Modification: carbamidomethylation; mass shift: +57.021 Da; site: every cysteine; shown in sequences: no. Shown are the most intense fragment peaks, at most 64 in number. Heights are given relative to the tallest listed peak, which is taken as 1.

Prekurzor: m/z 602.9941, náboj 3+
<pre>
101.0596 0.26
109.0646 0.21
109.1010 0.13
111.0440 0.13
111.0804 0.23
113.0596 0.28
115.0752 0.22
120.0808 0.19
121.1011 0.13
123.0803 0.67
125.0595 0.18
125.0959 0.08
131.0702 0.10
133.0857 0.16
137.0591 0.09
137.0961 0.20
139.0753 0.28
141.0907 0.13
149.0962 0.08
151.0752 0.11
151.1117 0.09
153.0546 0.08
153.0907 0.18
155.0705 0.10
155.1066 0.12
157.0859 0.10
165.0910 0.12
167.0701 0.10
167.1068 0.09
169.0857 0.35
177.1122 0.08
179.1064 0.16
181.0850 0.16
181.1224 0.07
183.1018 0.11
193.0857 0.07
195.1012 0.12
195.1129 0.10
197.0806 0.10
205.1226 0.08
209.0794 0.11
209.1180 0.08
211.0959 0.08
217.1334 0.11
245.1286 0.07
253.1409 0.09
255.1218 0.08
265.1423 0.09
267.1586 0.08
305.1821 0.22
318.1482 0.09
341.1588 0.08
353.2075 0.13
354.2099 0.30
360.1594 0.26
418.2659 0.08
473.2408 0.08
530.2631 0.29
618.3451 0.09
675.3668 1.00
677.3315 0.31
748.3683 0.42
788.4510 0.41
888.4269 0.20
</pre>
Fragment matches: y3 (305.1821) | y4 (418.2659) | y6 (618.3451) | y7 (675.3668) | y8 (788.4510) | b3 (360.1594) | b4 (473.2408) | b5 (530.2631) | b6 (677.3315) | b7 (748.3683) | b2-H2O (195.1129) | b9-H2O (888.4269) | internal M[Oxidation]IG (318.1482) | F immonium (120.0808)
Candidate sequences:
1) [Acetyl]-VAM[Oxidation]IGFAASLLGEAITGK (0.90)
Mods: acetylation on the N-terminus and oxidation on M3
Elemental formula: C81H135N19O25S
Calculated monoisotopic mass: 1805.9597 Da
Precursor mass error: +0.4 ppm
Observed mass: 1805.960 Da
Residues whose order the peaks leave open: V1-M3, A8-L10, E13-A14, T16-K18

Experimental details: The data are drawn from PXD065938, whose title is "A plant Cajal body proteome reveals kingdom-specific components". The biological source of the sample is Nicotiana benthamiana. Formaldehyde-fixed leaves; FANS then FAPS of CoilinA-GFP particles, ultracentrifugation; or TurboID biotin labelling with streptavidin enrichment. SDS-PAGE in-gel digestion, C18 StageTips; nanoLC-MS/MS on Exploris 480 (top20 HCD) or Q Exactive HF (top7). Sample details: material: leaf nuclear fractions and isolated Cajal bodies; extract: fluorescence-activated sorted nuclei and particles, crosslink reversed; method: label-free, Orbitrap Exploris 480, top20 HCD; pooled peak list. Proteins were cut into peptides with trypsin. These are deconvoluted peaks, so an ion of higher charge, the precursor included, can appear at its 1+ m/z.